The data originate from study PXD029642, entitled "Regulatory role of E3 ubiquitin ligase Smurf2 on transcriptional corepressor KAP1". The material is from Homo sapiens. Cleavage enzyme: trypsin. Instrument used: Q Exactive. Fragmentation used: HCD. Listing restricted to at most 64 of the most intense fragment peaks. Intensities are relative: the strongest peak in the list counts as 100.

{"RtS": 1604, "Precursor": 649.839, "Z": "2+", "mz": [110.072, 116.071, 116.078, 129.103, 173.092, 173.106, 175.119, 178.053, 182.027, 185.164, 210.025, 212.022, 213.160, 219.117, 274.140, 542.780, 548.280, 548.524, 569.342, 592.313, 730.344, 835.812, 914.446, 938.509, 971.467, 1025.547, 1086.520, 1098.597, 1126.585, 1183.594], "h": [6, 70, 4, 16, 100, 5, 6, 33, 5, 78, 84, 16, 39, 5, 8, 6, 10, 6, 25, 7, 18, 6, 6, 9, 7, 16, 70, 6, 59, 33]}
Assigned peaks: 116.071 y1 +P, 173.092 y2 +G, 274.140 y3 +T, 730.344 y8, 1086.520 y11 +AER, 213.160 b2 +IV, 569.342 b5 +AER, 938.509 b9, 1025.547 b10 +S, 1126.585 b11 +T, 1183.594 b12 +G, 592.313 b12++, 185.164 a2, 1098.597 a11
Peptide: IVAERPGTNSTGP
Confidence: firm, 99%
PTMs: none
Monoisotopic mass: 1297.6626 Da
Share of listed intensity explained: 71%
Cleavages seen: 6 of 12
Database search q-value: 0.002
Protein: Transcription intermediary factor 1-beta (TRIM28, Q13263)
Termini: one end was not made by the enzyme
Order not fixed by the main ion series: I1-V2, A3-R5, P6-N9